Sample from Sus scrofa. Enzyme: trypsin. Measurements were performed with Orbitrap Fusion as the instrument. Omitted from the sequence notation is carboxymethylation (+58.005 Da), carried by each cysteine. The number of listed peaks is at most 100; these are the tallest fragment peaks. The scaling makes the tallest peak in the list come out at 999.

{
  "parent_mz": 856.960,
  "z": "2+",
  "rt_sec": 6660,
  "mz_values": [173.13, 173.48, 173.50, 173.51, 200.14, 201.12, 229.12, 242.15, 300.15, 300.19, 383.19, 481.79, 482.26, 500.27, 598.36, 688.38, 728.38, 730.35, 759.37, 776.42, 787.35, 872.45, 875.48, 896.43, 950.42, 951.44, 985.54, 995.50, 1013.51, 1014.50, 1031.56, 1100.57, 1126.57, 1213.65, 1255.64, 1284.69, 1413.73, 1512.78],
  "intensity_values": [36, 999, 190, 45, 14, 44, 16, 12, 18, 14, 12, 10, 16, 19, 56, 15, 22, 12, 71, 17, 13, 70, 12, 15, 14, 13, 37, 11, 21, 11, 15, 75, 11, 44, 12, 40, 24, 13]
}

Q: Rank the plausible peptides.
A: TVVEALDILCPSGPIK 0.99

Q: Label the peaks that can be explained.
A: 173.13 (a2), 201.12 (b2), 300.15 (int(VEA)), 300.19 (b3), 482.26 (b5-H2O), 500.27 (b5), 598.36 (y6), 728.38 (b7), 759.37 (y7), 872.45 (y8), 985.54 (y9), 1100.57 (y10), 1213.65 (y11), 1284.69 (y12), 1413.73 (y13), 1512.78 (y14)